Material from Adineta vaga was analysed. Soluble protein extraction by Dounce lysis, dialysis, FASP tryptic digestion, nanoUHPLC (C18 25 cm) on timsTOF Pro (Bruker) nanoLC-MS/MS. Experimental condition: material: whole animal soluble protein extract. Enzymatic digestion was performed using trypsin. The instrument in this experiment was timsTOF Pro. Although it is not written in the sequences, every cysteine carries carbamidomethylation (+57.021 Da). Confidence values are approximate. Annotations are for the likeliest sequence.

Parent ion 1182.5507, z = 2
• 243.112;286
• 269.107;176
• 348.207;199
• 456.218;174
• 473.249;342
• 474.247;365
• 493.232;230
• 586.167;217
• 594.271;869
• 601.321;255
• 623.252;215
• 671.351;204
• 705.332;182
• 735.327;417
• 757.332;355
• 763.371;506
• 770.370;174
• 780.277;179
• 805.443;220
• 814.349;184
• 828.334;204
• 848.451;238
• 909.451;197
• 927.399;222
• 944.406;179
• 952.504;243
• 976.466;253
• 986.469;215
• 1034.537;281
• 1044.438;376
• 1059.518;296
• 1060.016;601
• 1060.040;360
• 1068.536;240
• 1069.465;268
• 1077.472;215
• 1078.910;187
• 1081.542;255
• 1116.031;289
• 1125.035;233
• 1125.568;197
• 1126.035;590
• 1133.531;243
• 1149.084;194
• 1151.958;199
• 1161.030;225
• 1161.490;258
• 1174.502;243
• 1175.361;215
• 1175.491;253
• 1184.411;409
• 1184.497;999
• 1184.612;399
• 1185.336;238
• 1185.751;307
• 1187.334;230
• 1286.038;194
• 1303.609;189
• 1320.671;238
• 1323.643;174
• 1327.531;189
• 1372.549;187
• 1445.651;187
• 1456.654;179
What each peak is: 473.249 y5 | 909.451 y9 | 1320.671 y14 | 1059.518 y21^2+ | 1125.035 y22^2+ +M | 594.271 b5 | 757.332 b6 +Y | 814.349 b7 +G | 1044.438 b9 +ET | 456.218 y5-NH3 | 1303.609 y14-NH3 | 1116.031 y22-H2O^2+ | 1060.016 y21^2+ iso1
Interpretation: DMPLHYGETPGGSIFSTTPGGSR [probable, 90%]
Mods: none; Chemical formula: C102H154N28O35S; Precursor mass error: +0.7 ppm; Explained intensity: 24%; Order taken from the database: P3-H5, E8-T9, P10-I14, F15-T18, P19-R23